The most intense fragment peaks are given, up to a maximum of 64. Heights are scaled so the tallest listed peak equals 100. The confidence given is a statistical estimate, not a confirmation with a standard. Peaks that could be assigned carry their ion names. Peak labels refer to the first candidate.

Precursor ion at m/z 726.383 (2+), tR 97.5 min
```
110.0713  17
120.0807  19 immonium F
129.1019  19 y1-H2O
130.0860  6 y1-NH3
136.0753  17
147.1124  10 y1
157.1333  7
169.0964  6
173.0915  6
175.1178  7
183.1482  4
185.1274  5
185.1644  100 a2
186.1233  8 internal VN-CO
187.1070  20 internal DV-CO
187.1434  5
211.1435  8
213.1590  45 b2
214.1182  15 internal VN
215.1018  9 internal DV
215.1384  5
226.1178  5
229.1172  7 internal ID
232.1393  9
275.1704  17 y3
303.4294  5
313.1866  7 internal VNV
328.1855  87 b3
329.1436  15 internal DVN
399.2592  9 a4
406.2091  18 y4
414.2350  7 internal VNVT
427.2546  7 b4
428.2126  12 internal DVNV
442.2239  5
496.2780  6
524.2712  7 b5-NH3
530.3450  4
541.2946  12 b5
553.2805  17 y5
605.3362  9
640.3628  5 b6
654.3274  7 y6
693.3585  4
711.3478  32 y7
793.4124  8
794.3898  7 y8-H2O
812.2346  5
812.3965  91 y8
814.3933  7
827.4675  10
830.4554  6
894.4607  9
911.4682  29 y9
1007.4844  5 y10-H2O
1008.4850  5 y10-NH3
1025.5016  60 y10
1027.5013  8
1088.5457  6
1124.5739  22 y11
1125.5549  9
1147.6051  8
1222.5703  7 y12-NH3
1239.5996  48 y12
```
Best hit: VIDVNVTGTFMGAK (99%)
Molecular formula: C64H106N16O20S; Calculated monoisotopic mass: 1450.7490 Da; Backbone bonds with an ion: 11 of 13; From protein: Dehydrogenase (BATR1942_20045, A0ABN3ZFS9); Location: 113-126; Protein's organism: Bacillus atrophaeus; Precursor neutral mass: 1450.751 Da; Residues the ladder does not order: V1-I2, G12-A13

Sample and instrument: The material is from Bacillus atrophaeus ATCC 9372. Sample details: strain: ATCC 9372; material: spores; extract: SDS-PAGE single band, trypsin digest. Proteins were digested with trypsin. Measured on Q Exactive HF.